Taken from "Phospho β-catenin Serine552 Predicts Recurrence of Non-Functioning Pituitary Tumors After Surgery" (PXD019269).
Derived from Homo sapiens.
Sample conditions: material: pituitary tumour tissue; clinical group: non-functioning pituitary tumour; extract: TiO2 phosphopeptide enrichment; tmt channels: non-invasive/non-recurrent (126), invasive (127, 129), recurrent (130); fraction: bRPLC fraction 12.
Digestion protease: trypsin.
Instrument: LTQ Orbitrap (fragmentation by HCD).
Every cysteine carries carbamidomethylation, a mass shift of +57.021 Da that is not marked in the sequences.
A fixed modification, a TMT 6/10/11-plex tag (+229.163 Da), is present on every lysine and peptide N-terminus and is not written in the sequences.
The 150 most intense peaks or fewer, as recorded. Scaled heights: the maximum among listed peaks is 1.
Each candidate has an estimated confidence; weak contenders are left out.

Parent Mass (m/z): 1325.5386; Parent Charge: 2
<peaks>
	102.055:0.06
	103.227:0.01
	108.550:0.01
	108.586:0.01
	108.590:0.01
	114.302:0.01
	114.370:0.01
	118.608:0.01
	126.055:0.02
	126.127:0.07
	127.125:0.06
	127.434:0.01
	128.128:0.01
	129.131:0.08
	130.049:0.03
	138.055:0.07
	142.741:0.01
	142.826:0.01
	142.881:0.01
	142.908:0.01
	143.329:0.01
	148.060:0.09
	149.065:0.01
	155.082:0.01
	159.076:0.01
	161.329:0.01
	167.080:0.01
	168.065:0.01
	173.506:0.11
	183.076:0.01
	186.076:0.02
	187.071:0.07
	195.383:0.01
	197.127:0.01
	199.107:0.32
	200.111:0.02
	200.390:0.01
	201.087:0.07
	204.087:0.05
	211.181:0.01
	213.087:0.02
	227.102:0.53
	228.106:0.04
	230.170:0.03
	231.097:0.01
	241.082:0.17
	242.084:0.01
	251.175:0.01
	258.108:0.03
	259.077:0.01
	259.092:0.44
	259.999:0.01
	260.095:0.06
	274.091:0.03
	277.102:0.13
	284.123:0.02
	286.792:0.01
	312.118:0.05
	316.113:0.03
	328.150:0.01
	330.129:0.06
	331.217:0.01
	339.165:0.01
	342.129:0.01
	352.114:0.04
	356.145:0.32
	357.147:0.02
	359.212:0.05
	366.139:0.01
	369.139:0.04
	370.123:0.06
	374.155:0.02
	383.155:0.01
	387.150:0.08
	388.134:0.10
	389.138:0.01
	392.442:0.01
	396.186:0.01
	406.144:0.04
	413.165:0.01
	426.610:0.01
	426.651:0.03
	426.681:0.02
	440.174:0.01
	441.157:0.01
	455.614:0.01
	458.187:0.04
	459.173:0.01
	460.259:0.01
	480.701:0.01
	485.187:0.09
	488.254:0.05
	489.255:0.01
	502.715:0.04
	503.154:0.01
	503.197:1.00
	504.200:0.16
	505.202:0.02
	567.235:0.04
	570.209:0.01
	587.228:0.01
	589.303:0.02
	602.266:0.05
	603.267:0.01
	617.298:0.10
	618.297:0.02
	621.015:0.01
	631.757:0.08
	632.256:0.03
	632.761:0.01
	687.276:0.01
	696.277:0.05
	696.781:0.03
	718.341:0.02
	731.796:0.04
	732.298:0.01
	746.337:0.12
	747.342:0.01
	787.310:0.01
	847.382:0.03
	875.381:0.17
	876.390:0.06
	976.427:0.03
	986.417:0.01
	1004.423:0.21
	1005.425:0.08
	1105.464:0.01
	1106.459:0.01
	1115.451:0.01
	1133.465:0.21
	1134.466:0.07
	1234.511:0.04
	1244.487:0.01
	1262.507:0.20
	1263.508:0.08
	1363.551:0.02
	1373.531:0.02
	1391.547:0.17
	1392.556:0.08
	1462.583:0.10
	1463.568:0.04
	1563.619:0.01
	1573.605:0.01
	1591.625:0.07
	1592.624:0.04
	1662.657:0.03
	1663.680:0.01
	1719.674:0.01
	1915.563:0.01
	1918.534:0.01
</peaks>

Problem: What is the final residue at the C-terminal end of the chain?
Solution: The residue is glutamate (E).

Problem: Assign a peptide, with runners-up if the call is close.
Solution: EEEEEEEEEAEAGEEAVPEEE
Estimated confidence: secure

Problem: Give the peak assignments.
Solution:
148.060	y1+
277.102	y2+
406.144	y3+
503.197	y4+
602.266	y5+
359.212	b1+
488.254	b2+
617.298	b3+
746.337	b4+
875.381	b5+
1004.423	b6+
1133.465	b7+
1262.507	b8+
1391.547	b9+
1462.583	b10+
1591.625	b11+
1662.657	b12+
1719.674	b13+
130.049	y1-H2O+
259.092	y2-H2O+
388.134	y3-H2O+
485.187	y4-H2O+
986.417	b6-H2O+
1115.451	b7-H2O+
1244.487	b8-H2O+
1373.531	b9-H2O+
1573.605	b11-H2O+
331.217	a1+
460.259	a2+
589.303	a3+
718.341	a4+
847.382	a5+
976.427	a6+
1105.464	a7+
1234.511	a8+
1363.551	a9+
159.076	int GE-CO
183.076	int EA-H2O
187.071	int GE
197.127	int VP
199.107	int PE-CO
201.087	int EA
227.102	int PE
258.108	int EAG
312.118	int EEA-H2O
316.113	int GEE
330.129	int EEA
356.145	int PEE
387.150	int EAGE
459.173	int EEEA
102.055	immonium E
230.170	whole tag
126.127	tag reporter
127.125	tag reporter
128.128	tag reporter
129.131	tag reporter
149.065	y1+ isotope
200.111	int PE-CO isotope
228.106	int PE isotope
260.095	y2-H2O+ isotope
357.147	int PEE isotope
389.138	y3-H2O+ isotope
489.255	b2+ isotope
504.200	y4+ isotope
505.202	y4+ 2nd isotope
603.267	y5+ isotope
618.297	b3+ isotope
747.342	b4+ isotope
876.390	b5+ isotope
1005.425	b6+ isotope
1106.459	a7+ isotope
1134.466	b7+ isotope
1263.508	b8+ isotope
1392.556	b9+ isotope
1592.624	b11+ isotope

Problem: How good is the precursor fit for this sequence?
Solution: Computed m/z 1325.5405, giving -1.4 ppm error.

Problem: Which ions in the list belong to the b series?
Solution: b1, b2, b3, b4, b5, b6, b7, b8, b9, b10, b11, b12 and b13.